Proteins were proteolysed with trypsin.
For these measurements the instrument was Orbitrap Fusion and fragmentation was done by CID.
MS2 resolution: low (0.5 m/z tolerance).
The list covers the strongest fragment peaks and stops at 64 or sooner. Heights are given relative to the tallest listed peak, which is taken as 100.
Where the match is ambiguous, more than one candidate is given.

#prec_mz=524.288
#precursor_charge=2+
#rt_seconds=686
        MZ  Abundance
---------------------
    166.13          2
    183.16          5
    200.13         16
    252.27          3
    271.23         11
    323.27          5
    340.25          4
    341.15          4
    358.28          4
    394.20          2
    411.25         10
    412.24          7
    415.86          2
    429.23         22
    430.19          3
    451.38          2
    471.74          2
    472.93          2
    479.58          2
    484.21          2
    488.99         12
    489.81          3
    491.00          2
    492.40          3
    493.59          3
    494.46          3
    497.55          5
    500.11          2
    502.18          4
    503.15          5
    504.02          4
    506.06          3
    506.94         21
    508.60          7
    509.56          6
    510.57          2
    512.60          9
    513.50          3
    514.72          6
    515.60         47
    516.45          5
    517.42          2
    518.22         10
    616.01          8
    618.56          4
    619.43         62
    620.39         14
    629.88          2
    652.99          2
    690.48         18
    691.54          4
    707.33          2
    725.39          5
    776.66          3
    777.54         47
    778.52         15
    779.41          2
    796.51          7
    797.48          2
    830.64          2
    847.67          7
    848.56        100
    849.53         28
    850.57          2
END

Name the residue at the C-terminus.
K, lysine.

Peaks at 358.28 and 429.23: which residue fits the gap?
Taking the difference yields 70.95, in agreement with alanine (A), residue mass 71.04.

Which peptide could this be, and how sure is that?
- AQASAPAQAPK[Label:13C(6)15N(2)] - 99%

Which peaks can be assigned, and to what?
183.16 = b2-NH3, 200.13 = b2, 252.27 = y2, 271.23 = b3, 323.27 = y3, 340.25 = b4-H2O, 341.15 = b4-NH3, 358.28 = b4, 411.25 = b5-H2O, 429.23 = b5, 430.19 = b5 isotope, 451.38 = y4, 488.99 = y10++, 515.60 = parent-H2O++, 619.43 = y6, 620.39 = y6 isotope, 690.48 = y7, 691.54 = y7 isotope, 707.33 = b8-H2O, 725.39 = b8, 777.54 = y8, 778.52 = y8 isotope, 796.51 = b9, 797.48 = b9 isotope, 848.56 = y9, 849.53 = y9 isotope